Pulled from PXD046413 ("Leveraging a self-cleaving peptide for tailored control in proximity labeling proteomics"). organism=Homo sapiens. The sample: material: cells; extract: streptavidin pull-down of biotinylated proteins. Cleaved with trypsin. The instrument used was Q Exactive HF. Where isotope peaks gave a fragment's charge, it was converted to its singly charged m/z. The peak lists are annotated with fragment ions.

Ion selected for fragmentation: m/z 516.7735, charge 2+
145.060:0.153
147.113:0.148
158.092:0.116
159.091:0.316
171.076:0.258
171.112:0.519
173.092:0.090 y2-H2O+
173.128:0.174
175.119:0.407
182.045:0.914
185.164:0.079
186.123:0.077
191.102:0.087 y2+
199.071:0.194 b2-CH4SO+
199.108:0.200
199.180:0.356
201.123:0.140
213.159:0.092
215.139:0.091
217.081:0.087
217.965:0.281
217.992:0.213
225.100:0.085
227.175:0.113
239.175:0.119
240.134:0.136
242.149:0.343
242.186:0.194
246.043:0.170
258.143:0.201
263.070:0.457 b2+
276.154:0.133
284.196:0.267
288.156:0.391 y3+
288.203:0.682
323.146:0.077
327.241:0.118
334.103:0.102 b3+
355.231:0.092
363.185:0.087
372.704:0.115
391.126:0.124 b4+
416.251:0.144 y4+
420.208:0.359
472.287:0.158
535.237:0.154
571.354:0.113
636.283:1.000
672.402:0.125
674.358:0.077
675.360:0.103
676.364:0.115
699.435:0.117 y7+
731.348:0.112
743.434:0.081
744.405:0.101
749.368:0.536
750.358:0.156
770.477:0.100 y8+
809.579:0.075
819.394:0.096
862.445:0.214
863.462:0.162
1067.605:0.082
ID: DM[Oxidation]AGLLKPTA (likely)
Measured neutral mass: 1031.532 Da